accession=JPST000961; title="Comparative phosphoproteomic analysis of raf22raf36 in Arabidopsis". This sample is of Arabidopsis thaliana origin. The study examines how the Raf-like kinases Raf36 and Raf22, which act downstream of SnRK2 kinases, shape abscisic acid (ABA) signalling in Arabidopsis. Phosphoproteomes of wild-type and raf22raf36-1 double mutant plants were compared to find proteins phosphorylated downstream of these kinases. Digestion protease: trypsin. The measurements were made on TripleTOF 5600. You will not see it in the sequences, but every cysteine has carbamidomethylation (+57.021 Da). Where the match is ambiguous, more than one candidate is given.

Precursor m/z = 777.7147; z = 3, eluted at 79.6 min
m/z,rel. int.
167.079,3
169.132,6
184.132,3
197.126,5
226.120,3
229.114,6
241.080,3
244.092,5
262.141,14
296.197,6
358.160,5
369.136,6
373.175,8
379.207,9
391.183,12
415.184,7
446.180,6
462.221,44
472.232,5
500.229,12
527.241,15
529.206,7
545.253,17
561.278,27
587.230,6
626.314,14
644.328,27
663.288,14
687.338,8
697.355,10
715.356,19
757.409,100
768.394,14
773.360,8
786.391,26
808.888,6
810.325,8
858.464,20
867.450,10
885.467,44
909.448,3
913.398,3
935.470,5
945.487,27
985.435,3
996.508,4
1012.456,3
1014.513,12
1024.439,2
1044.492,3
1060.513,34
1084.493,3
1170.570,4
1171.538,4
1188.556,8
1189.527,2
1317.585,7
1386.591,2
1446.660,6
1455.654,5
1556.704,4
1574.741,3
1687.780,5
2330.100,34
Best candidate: ATGTDVVAAVEEQDSTPVVAEDK
Reliability: very high
Modifications: none | Chemical formula: C97H159N25O41 | Theoretical neutral mass: 2330.1125 Da | Intensity explained: 79% | Bonds covered: 16 of 22 | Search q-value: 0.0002 | Order not shown by the fragments: A1-D5, P17-V18, D22-K23
Assignments:
169.132: internal PV-28
197.126: internal PV
244.092: internal QD
262.141: y2
296.197: internal PVV
358.160: internal VEE
373.175: y3-18
379.207: y7(2+)
391.183: y3
415.184: internal VAED
446.180: b5
462.221: y4
527.241: b6-18
545.253: b6
561.278: y5
626.314: b7-18
644.328: b7
697.355: b8-18
715.356: b8
757.409: y7
768.394: b9-18
773.360: y14(2+)
786.391: b9
808.888: y15(2+)
858.464: y8
867.450: b10-18
885.467: b10
945.487: y9
996.508: b11-18
1014.513: b11
1060.513: y10
1170.570: y11-18
1171.538: y11-17
1188.556: y11
1446.660: y13
1455.654: b15-18
1556.704: b16-18
1574.741: b16
1687.780: y16